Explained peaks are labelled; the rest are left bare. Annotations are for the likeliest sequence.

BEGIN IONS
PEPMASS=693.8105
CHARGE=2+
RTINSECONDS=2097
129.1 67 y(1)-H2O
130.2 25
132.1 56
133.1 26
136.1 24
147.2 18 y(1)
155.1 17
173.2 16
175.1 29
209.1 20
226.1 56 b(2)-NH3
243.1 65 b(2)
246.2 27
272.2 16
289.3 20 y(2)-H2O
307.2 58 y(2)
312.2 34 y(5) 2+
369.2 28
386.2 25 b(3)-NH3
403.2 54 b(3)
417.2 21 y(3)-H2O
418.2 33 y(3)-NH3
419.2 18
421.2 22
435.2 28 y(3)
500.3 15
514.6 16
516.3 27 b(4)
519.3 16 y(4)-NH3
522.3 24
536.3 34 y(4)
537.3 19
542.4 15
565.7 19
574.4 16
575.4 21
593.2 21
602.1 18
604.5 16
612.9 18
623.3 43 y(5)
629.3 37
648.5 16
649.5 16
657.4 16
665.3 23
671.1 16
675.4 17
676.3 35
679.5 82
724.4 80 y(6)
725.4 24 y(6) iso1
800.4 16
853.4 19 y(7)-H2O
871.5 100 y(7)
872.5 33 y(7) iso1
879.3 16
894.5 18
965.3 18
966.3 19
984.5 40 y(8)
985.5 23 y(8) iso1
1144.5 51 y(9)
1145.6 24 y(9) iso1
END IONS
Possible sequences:
#1 NQC[Carbamidomethyl]LFTSTQC[Carbamidomethyl]K, 99%
Molecular formula: C56H91N17O20S2 | Precursor mass error: -0.2 ppm | Bonds covered: 9 of 10 | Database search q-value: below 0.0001

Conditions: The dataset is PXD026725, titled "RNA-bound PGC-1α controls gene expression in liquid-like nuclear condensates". The sample under study is from Mus musculus. Proteolytic enzyme: trypsin. Fragment tolerance: 0.5 m/z.